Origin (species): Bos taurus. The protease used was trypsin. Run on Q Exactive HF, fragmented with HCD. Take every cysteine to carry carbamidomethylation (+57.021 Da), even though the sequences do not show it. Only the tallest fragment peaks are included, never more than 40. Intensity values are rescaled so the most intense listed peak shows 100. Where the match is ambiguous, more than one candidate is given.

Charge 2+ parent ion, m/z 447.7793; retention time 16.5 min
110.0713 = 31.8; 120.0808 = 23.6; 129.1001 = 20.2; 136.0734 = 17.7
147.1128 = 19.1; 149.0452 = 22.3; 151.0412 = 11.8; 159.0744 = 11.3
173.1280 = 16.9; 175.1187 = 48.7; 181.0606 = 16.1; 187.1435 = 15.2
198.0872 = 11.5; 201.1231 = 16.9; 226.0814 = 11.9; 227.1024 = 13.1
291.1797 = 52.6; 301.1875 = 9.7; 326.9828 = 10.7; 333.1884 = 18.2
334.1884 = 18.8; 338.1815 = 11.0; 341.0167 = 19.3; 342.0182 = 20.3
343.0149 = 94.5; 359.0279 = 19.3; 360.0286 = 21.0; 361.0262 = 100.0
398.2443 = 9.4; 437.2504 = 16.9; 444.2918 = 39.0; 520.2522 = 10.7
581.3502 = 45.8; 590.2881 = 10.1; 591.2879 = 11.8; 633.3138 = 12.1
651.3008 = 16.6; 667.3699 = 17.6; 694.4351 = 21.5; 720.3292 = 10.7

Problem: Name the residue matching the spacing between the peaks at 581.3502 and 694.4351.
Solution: The difference is 113.0849, which corresponds to leucine or isoleucine (L/I), residue mass 113.0841.

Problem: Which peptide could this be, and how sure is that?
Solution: VTIHGVIR (99%)

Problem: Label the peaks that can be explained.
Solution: 175.12 = y1, 444.29 = y4, 581.35 = y5, 291.18 = y5++, 694.44 = y6, 398.24 = y7++, 201.12 = b2, 173.13 = a2, 110.07 = imm H

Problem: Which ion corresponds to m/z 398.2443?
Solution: m/z 398.2443 is due to y7++, that is, the last 7 residues (TIHGVIR), charge 2+.

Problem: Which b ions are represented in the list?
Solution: b2.

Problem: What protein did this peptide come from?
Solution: Tenascin (TNC, F1MRZ6), residues 1142 to 1149.

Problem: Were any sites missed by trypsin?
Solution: No site was missed.